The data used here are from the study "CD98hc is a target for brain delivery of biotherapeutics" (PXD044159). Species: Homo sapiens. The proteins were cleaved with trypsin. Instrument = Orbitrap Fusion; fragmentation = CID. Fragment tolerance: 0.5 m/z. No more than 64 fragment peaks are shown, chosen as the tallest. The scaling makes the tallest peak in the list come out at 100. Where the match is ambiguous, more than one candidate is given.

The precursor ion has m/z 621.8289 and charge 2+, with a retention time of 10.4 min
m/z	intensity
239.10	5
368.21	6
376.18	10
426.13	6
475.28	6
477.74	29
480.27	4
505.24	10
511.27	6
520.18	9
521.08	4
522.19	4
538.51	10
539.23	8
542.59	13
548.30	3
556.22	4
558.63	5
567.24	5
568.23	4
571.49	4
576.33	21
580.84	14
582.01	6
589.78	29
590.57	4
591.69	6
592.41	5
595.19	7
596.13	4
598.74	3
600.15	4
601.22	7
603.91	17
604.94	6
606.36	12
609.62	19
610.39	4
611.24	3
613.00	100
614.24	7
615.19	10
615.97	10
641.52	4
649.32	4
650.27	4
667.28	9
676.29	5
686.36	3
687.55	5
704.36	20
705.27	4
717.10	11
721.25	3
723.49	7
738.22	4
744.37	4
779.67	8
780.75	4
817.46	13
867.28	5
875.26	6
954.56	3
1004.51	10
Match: C(+57.02)QHLQAEK(+229.16) [very high, 99%]
Elemental formula: C49[13C]4H88N15[15N]O16S
Protein: Myosin-9 (MYH9, P35579)
Protein's organism: Homo sapiens
Precursor neutral mass: 1241.643 Da
Residues whose order the peaks leave open: C1-Q2
Matched peaks: 376.18 y1, 426.13 b3, 477.74 y6 2+, 505.24 y2, 539.23 b4, 576.33 y3, 613.00 parent-H2O 2+, 649.32 b5-H2O, 667.28 b5, 686.36 y4-H2O, 704.36 y4, 705.27 y4 isotope, 721.25 b6-NH3, 738.22 b6, 817.46 y5, 867.28 b7, 954.56 y6